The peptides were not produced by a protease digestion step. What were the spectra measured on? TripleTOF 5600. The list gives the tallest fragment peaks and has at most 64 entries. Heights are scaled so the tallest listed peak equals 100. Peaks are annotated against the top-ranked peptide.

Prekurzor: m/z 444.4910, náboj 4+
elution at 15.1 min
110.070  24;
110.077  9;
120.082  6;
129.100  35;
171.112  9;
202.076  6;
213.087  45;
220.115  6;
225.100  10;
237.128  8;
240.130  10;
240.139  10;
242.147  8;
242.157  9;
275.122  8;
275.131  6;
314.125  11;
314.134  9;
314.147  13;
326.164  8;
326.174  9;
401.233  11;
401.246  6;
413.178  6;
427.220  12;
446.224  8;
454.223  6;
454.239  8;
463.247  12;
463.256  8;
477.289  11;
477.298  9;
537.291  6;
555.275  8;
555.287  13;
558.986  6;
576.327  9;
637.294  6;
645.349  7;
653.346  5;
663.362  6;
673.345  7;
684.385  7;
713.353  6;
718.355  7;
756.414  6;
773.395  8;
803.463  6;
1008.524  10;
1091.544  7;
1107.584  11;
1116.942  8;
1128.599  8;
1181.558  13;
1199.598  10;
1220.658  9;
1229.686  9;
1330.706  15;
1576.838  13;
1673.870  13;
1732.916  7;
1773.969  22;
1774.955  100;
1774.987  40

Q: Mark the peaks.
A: 110.070 = imm. H, 171.112 = a(2), 314.134 = b(3), 427.220 = b(4), 446.224 = y(4)-NH3, 463.247 = y(4), 555.275 = b(5), 576.327 = y(5), 1008.524 = y(9), 1107.584 = y(10), 1128.599 = b(10), 1199.598 = b(11), 1220.658 = y(11), 1330.706 = y(12)-H2O, 1576.838 = y(14), 1673.870 = y(15)

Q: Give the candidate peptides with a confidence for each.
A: TPDIQLVHHSAIQKST
ID confidence: 99%

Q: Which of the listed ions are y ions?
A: y4, y5, y9, y10, y11, y14 and y15.

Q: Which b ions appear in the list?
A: b3, b4, b5, b10 and b11.